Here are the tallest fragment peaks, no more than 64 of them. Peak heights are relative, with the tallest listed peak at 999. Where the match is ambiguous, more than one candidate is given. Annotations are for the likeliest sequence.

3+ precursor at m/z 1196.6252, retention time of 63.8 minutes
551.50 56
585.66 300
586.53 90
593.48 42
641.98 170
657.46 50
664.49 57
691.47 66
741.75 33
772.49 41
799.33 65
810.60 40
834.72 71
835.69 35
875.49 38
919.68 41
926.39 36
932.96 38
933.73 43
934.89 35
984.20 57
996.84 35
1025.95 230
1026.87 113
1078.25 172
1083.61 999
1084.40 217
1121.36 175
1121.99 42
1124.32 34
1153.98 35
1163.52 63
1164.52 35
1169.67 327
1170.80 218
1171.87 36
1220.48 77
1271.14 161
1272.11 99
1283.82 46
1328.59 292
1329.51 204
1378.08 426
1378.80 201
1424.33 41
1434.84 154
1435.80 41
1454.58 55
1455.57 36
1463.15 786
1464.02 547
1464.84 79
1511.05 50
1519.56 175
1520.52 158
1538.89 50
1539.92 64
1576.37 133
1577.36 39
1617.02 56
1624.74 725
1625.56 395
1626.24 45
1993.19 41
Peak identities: b5 (551.50); y11++ (585.66); y12++ (641.98); y6 (657.46); b6 (664.49); y13++ (691.47); y7 (772.49); b8 (834.72); b8 13C (835.69); y17++ (919.68); b9 (933.73); y19++ (1025.95); y31+++ (1121.36); y11 (1169.67); y11 13C (1170.80); y24++ (1328.59); y25++ (1378.08); y27++ (1463.15); y28++ (1519.56); b14 (1538.89); y30++ (1624.74); b18 (1993.19)
Likeliest peptide: LNIPIIGIVDTNC[Carbamidomethyl]DPDEIDVVIPANDDAIRAVK, 99%
Mods: carbamidomethylation on C13 | Molecular formula: C156H259N41O53S | Calculated mass: 3586.8553 Da | Mass error: -0.4 ppm | Share of listed intensity explained: 47% | Backbone bonds with an ion: 14 of 32 | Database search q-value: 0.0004 | Organism: Bacillus subtilis | Measured neutral mass: 3586.854 Da | Residues the ladder does not order: L1-N2, P4-I5, G7-I8, D10-D14, P15-D16, E17-I18, D19-V20, P23-D26, A28-K33

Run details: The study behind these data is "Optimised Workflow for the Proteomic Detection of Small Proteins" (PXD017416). The sample was prepared from Bacillus subtilis subsp. subtilis str. 168. Experimental condition: strain: 168 trp+; material: cells (intracellular proteins); extract: Lys-C digest; method: LTQ Orbitrap Elite, CID. Fragment ions were generated by CID. Expect fragment mass errors of up to 0.5 m/z.